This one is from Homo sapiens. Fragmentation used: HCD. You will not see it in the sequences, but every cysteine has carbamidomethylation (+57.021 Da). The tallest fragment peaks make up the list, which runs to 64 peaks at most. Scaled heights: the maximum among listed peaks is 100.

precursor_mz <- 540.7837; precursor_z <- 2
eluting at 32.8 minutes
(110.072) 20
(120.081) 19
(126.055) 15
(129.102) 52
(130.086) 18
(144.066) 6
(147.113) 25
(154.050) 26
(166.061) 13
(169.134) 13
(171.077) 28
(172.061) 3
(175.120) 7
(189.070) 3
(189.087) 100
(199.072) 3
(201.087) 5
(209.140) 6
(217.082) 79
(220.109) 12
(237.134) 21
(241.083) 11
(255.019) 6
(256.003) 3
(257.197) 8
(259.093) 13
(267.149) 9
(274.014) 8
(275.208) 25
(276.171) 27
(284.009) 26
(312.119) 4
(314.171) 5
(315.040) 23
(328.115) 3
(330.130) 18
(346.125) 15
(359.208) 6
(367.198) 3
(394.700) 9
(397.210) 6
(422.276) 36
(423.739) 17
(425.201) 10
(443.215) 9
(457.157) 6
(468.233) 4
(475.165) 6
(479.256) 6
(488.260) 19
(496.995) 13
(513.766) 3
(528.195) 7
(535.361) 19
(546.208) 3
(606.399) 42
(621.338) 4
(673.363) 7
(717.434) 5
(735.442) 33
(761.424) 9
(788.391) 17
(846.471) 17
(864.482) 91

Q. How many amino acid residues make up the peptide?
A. Residue count: 9.

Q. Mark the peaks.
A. 147.113 is y1, 275.208 is y2, 422.276 is y3, 535.361 is y4, 606.399 is y5, 735.442 is y6, 864.482 is y7, 217.082 is b2, 346.125 is b3, 475.165 is b4, 546.208 is b5, 129.102 is y1-H2O, 130.086 is y1-NH3, 257.197 is y2-H2O, 717.434 is y6-H2O, 846.471 is y7-H2O, 423.739 is y7-H2O²⁺, 488.260 is y8-H2O²⁺, 199.072 is b2-H2O, 328.115 is b3-H2O, 457.157 is b4-H2O, 528.195 is b5-H2O, 189.087 is a2, 201.087 is int EA, 241.083 is int EE-H2O, 259.093 is int EE, 276.171 is int FK, 312.119 is int EEA-H2O, 314.171 is int EAL, 330.130 is int EEA, 443.215 is int EEAL, 120.081 is imm(F)

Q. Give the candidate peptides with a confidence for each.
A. SEEEALFKK
Posterior probability: 0.99
Lower-ranked matches: -